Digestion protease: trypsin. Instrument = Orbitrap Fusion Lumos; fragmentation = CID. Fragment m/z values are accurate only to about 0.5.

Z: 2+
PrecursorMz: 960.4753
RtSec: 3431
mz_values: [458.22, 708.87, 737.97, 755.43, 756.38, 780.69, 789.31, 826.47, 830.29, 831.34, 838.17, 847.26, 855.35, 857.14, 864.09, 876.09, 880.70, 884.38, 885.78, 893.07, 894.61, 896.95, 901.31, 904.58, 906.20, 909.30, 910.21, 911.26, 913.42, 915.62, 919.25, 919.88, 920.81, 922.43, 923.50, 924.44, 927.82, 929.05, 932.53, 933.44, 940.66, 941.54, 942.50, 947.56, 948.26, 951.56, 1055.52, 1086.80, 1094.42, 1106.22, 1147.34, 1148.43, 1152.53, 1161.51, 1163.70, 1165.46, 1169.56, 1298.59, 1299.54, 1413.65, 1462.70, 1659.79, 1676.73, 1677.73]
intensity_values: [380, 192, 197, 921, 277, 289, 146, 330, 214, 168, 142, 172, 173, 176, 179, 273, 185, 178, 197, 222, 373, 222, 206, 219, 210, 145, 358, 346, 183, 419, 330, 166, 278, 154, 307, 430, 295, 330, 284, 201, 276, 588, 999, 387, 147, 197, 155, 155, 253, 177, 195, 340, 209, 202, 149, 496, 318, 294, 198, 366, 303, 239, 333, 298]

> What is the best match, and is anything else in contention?
LFVM[Oxidation]DENDNAPTVTLPK
Estimated probability: 0.99
Other candidates: none found

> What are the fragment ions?
y4 at 458.22; y7 +PTV at 755.43; y8 +A at 826.47; y10 +DN at 1055.52; y11 +N at 1169.56; y12 +E at 1298.59; y13 +D at 1413.65; y15 +VM[Oxidation] at 1659.79; y15 2+ at 830.29; b9 at 1094.42; b10 +A at 1165.46; b13 +PTV at 1462.70; b15 +TL at 1676.73; y9-NH3 at 923.50; y11-NH3 at 1152.53; b7-H2O at 847.26; b10-H2O at 1147.34; b10-NH3 at 1148.43; precursor-H2O 2+ at 951.56; y7 isotope at 756.38; y12 isotope at 1299.54; b15 isotope at 1677.73

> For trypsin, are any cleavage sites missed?
No, none.

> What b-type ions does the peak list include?
b9, b10, b13 and b15.